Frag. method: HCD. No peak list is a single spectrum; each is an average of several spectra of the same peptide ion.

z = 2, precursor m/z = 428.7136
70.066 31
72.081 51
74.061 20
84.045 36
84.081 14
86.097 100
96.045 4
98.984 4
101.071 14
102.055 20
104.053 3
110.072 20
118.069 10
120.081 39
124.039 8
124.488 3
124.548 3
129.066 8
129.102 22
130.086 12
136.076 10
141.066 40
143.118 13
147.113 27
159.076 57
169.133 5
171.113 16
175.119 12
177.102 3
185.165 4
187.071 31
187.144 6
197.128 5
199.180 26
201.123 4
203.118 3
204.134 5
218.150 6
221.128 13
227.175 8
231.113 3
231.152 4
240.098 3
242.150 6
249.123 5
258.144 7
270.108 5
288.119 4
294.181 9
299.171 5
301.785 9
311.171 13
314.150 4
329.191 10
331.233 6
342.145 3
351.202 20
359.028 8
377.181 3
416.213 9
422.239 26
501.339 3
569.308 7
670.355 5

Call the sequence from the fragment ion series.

Precursor: m/z 428.7136; charge: 2+; neutral mass: 855.413 Da.

y ladder from the C-terminus, baseline water + proton = 19.018:
y1 147.113: +128.095 = K
y2 294.181: +147.068 = F
y3 351.202: +57.021 = G
y4 422.239: +71.037 = A
y5 569.308: +147.069 = F
y6 670.355: +101.047 = T
How far from the last y ion to MH+? 186.06 = a gap that may be W, or A + D, or E + G (this step gives no order)

Beginning at a proton (1.007), read the b ions from the N-terminus:
b(n) 187.071: +186.064 = a gap that may be W, or A + D, or E + G (this step gives no order)
b(n) 288.119: +101.048 = T

These singly charged ions give only part of the sequence: (186.064 Da)TFAGFK.

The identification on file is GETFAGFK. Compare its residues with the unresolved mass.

186.064: GE, 186.064 by calculation
Total: 855.413 Da calculated, 855.413 Da from the precursor.

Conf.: secure
Assigned peaks: 147.11 y1, 294.18 y2, 351.20 y3, 422.24 y4, 569.31 y5, 670.36 y6, 187.07 b2, 288.12 b3, 129.10 y1-H2O, 130.09 y1-NH3, 270.11 b3-H2O, 159.08 a2, 377.18 internal-TFAG, 74.06 T immonium, 84.05 E-H2O immonium, 84.08 K-NH3 immonium, 102.06 E immonium, 120.08 F immonium